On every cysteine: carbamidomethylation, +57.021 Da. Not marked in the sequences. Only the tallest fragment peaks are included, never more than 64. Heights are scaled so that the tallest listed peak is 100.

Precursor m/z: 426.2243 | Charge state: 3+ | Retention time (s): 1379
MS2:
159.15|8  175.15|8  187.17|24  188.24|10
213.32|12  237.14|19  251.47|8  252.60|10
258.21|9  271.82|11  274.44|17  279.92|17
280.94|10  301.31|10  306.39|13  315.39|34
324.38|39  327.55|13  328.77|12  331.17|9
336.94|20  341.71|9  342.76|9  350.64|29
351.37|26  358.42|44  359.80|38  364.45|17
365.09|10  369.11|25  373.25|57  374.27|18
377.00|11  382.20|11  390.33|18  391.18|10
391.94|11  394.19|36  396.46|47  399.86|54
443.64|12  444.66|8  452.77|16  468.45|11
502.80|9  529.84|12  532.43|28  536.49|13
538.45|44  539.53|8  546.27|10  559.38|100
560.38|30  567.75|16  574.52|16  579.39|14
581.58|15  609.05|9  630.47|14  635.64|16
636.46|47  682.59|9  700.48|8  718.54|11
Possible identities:
1) ADHVHSAWVVR, probability 99%
Mods: none
Chemical formula: C57H85N19O15
Error: +3.0 ppm
Intensity explained: 27%
From protein: Hemin transport protein HemS (hemS, Q1DCP8)
Protein positions: 296-306
Neutral mass: 1275.651 Da
Annotation:
- 175.15: y1
- 274.44: y2
- 373.25: y3
- 559.38: y4
- 630.47: y5
- 187.17: b2
- 718.54: b7
- 452.77: b8++
- 315.39: b6-H2O++ or y5++
- 324.38: b6++ or b3
- 159.15: immonium W
- 374.27: y3 isotope

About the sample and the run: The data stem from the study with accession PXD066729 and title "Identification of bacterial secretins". Recorded for this sample: organism: Myxococcus xanthus; strain: DK1622; material: cell envelope. Digestion enzyme: trypsin. MS/MS on LTQ Orbitrap Elite, fragmentation by CID. Fragment m/z values are accurate only to about 0.5.